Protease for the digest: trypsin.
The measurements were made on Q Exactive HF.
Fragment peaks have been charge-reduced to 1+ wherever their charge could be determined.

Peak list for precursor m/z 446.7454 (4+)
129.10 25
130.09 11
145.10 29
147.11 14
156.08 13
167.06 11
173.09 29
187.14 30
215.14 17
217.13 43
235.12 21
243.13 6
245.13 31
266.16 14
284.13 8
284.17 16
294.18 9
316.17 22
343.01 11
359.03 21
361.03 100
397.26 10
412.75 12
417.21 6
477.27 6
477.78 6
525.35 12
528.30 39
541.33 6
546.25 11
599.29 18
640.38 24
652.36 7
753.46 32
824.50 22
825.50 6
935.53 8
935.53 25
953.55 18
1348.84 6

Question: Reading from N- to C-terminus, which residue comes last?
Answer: Residue: lysine (K).

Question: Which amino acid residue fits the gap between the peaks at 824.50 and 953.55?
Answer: The difference is 129.05, which corresponds to glutamate (E), residue mass 129.04.

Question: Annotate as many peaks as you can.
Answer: y1+ at 147.11, y2+ at 284.17, y3+ at 397.26, y4+ at 525.35, y5+ at 640.38, y6+ at 753.46, y7+ at 824.50, y7++ at 412.75, y8+ at 953.55, y8++ at 477.27, b2+ at 173.09, b4+ at 417.21, y1-H2O+ at 129.10, y1-NH3+ at 130.09, y2-H2O+ at 266.16, y8-H2O+ at 935.53, b6-H2O+ at 599.29, a2+ at 145.10, int(PFA) at 316.17, int(PFAET) at 546.25, y8++ isotope at 477.78

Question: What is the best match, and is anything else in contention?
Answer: ATPFAETLEALDKLHK
Estimated probability: 99%

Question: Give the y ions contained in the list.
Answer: y1, y2, y3, y4, y5, y6, y7 and y8.

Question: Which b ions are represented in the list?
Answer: b2 and b4.

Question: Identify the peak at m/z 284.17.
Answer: The peak at m/z 284.17 is assigned to y2+, which represents the last 2 residues (HK), charge 1+.